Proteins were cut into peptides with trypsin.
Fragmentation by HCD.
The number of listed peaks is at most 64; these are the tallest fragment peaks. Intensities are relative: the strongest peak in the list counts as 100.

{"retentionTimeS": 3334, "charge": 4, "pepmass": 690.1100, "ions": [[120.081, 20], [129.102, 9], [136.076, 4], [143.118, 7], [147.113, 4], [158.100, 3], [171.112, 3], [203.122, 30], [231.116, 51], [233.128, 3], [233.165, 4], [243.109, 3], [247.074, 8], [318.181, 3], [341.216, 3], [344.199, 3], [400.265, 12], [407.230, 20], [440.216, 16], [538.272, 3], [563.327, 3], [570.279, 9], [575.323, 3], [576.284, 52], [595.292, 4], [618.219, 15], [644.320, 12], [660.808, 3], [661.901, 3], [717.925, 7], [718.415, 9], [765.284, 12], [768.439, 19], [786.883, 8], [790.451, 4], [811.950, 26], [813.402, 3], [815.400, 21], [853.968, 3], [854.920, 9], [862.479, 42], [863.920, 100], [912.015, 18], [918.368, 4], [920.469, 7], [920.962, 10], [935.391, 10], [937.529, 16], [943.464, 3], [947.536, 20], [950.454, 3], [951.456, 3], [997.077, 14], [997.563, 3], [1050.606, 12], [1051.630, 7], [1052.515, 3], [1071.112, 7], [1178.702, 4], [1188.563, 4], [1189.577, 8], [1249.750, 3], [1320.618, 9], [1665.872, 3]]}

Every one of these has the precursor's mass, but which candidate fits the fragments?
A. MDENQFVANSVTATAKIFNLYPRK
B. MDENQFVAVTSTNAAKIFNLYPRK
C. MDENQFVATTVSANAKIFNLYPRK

(B)
Matching the b and y ions to the spectrum gives 15 for A, 20 for B and 16 for C.

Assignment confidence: almost certain, 99%
Peak annotations: y1 at 147.11, y3 at 400.27, y4 at 563.33, y6 at 790.45, y7 at 937.53, y8 at 1050.61, y9 at 1178.70, y10 at 1249.75, y12^2 at 717.93, y13^2 at 768.44, y14^2 at 811.95, y15^2 at 862.48, y15^3 at 575.32, y16^2 at 912.02, y17^2 at 947.54, y18^2 at 997.08, b2 at 247.07, b5 at 618.22, b6 at 765.28, b8 at 935.39, y1-H2O at 129.10, y15-NH3^2 at 853.97, b8-NH3 at 918.37, FVA internal at 318.18, immonium F at 120.08, immonium Y at 136.08
Further peaks fit a co-eluting peptide: MVIPGGIDVHTHFQMPYK (3+, m/z 690.68): b2 at 231.12, b3 at 344.20, y3 at 407.23, y4 at 538.27, y7 at 950.45, y9 at 1188.56